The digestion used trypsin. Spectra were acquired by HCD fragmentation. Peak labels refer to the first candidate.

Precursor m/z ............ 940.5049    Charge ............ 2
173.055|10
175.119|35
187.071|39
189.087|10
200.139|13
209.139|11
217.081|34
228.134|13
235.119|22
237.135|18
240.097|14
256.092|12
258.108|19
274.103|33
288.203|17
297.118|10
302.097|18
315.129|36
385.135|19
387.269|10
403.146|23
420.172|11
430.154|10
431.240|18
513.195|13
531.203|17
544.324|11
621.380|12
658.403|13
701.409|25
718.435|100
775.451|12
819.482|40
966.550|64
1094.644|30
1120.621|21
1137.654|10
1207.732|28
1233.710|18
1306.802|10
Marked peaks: {"y1": 175.119, "y2": 288.203, "y3": 387.269, "y5": 621.380, "y6": 718.435, "y7": 819.482, "y8": 966.550, "y9": 1137.654, "b2": 217.081, "b3": 274.103, "b4": 403.146, "b5": 531.203, "y6-17": 701.409, "y9-17": 1120.621, "y10-17": 1233.710, "b3-18": 256.092, "b4-18": 385.135, "b5-18": 513.195, "a2": 189.087, "internal DG": 173.055, "internal GE": 187.071, "internal QV-28": 200.139, "internal HV-28": 209.139, "internal QV": 228.134, "internal PH": 235.119, "internal HV": 237.135, "internal EQ-18": 240.097, "internal EQ": 258.108, "internal GEQ-18": 297.118, "internal DGE": 302.097, "internal GEQ": 315.129, "internal DGEQ": 430.154, "internal PPHV": 431.240, "internal PPHVI": 544.324}
Top hit: TDGEQVLK[Carbamyl]FTPPHVIR
Probability correct: 85%
Could also be: anything else [15%]
Modified residues: carbamylation on K8
Molecular formula: C84H134N24O25
Theoretical neutral mass: 1878.9952 Da
Mass error: +0.0 ppm
Backbone bonds with an ion: 12 of 15
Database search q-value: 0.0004